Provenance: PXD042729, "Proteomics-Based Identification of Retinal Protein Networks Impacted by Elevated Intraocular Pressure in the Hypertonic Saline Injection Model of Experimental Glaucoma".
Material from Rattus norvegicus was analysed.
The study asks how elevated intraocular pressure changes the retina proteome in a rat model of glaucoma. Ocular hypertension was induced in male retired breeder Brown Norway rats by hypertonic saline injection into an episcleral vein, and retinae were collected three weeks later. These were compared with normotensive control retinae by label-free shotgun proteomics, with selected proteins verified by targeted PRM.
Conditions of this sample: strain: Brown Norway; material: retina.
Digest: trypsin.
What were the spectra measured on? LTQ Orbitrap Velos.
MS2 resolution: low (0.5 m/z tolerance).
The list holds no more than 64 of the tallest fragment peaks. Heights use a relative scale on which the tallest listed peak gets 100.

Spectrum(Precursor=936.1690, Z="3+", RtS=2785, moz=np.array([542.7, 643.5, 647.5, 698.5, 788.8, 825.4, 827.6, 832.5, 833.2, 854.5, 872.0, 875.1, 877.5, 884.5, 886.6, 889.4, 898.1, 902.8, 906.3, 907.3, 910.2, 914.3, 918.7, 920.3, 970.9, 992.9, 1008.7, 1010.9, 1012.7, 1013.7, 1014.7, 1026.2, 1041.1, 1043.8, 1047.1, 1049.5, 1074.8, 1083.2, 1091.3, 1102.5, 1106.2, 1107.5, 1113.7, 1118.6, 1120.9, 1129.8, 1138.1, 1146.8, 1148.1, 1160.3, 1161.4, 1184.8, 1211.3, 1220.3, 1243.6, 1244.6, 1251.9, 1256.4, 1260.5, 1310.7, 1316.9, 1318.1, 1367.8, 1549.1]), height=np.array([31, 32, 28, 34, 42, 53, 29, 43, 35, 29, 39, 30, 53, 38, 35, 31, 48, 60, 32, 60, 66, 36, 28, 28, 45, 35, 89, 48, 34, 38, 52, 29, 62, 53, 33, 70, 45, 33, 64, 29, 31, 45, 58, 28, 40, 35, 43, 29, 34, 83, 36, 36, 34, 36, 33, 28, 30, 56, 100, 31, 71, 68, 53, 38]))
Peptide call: GELANLELQRGDAEGQLQQLQQVLR (99%)
Molecular formula: C118H200N38O41; Error: +4.2 ppm; Cleavages seen: 11 of 24; Protein match: Ciliary rootlet coiled-coil, rootletin (Crocc, A0A8I5ZN13); Residues the ladder does not order: G1-E7, L8-Q9, R10-A13, G15-L17, Q22-V23
Peak annotations: y5 at 643.5; y7 at 884.5; b17²⁺ at 898.1; y16²⁺ at 920.3; y8 at 1012.7; b19²⁺ at 1026.2; y18²⁺ at 1041.1; b21²⁺ at 1146.8; b23²⁺ at 1260.5; y11 at 1310.7; b24²⁺ at 1316.9; b13 at 1367.8